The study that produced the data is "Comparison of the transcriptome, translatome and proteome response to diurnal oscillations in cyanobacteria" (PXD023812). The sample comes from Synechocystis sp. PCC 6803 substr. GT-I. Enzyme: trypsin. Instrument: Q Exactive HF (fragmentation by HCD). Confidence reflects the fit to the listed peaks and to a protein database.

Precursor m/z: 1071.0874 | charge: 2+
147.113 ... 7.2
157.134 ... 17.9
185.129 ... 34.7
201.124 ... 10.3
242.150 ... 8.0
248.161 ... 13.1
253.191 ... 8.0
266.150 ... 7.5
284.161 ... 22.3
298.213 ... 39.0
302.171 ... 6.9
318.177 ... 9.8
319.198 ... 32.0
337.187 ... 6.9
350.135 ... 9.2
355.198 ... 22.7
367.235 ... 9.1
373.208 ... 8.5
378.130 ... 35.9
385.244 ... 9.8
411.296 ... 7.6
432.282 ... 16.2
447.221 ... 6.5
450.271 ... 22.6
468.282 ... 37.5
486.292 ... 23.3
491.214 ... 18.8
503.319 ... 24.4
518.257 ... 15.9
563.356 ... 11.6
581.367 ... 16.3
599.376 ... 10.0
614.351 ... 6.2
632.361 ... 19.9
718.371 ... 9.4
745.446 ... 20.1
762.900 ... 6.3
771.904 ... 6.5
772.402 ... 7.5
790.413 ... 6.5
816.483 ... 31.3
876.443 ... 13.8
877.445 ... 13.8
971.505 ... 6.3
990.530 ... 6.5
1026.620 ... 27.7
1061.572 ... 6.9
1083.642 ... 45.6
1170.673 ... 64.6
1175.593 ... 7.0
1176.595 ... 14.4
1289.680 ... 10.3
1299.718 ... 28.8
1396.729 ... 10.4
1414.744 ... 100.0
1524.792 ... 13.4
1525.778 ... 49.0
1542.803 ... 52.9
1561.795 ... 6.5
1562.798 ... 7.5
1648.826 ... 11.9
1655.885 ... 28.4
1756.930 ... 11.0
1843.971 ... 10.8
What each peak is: 147.113: y1; 248.161: y2; 319.198: y3; 432.282: y4; 503.319: y5; 632.361: y6; 745.446: y7; 816.483: y8; 1026.620: y10; 1083.642: y11; 1170.673: y12; 1299.718: y13; 1414.744: y14; 1542.803: y15; 771.904: y15++; 1655.885: y16; 1756.930: y17; 1843.971: y18; 185.129: b2; 298.213: b3; 385.244: b4; 486.292: b5; 599.376: b6; 971.505: b9; 1396.729: b14; 302.171: y3-NH3; 614.351: y6-H2O; 1524.792: y15-H2O; 1525.778: y15-NH3; 762.900: y15-H2O++; 367.235: b4-H2O; 468.282: b5-H2O; 581.367: b6-H2O; 157.134: a2; 201.124: int LS; 242.150: int LQ; 355.198: int SGPI; 772.402: y15++ iso1
Leading candidate: AILSTLQN[Deamidated]ESGPIALEALATK 99%
Modifications: deamidation on N8
Calculated mass: 2140.1627 Da
Error: -1.2 ppm
Bonds covered: 18 of 20
Precursor neutral mass: 2140.160 Da
Stretches of unproven order: A1-I2, P12-I13